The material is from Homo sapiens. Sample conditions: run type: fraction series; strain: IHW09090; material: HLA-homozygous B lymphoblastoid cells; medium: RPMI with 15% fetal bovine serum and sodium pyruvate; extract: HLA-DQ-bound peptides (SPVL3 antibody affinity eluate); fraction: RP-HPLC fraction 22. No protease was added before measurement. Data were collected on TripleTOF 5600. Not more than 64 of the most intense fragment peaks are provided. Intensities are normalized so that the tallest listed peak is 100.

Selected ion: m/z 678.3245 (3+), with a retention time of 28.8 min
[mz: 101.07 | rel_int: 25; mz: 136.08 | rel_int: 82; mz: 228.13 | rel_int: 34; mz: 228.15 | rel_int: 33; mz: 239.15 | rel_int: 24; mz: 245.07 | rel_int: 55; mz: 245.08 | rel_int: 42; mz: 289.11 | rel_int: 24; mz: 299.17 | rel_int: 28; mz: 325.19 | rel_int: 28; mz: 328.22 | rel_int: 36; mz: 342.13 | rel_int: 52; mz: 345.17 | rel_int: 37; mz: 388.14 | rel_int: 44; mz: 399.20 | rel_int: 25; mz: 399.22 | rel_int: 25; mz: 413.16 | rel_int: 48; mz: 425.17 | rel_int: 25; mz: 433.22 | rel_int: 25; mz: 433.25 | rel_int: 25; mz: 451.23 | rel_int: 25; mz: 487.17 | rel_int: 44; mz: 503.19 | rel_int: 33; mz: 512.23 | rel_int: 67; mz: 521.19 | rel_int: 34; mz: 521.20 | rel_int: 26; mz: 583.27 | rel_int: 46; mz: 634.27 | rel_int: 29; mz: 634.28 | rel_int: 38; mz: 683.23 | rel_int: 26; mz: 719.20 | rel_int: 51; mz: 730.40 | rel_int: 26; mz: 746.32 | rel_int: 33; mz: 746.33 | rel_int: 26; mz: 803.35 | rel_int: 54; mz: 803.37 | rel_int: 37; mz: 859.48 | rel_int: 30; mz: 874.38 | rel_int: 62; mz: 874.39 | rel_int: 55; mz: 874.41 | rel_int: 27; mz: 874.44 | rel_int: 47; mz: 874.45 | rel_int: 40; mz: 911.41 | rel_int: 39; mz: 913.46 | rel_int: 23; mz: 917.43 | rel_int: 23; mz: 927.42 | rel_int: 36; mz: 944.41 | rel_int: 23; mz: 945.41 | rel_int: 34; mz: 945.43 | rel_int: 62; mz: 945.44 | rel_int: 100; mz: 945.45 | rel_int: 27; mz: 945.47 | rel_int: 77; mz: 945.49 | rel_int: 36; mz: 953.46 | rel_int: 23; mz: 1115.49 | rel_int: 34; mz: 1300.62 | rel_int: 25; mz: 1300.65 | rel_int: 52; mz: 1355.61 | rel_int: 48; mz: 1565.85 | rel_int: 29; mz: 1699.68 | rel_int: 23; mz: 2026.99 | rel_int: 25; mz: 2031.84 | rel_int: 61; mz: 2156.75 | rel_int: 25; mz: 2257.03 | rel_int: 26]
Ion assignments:
mz,ion
136.08,imm. Y
512.23,b5
945.43,b10
874.39,b9
245.07,y2-NH3
803.35,b8
342.13,b3
413.16,b4
583.27,b6
927.42,b10-H2O
521.19,y5
634.27,y6
299.17,internal-AVQ
746.33,b7
1300.62,b14
Peptide call: PDEAVAYGAAVQAGVLSGDQD
Estimated confidence: secure, 99%
Modified residues: none | Theoretical neutral mass: 2031.9385 Da | Precursor mass error: +6.5 ppm | Intensity explained: 29% | Bonds covered: 11 of 20 | Protein match: Endoplasmic reticulum chaperone BiP (HSPA5, P11021) | Residues: 390-410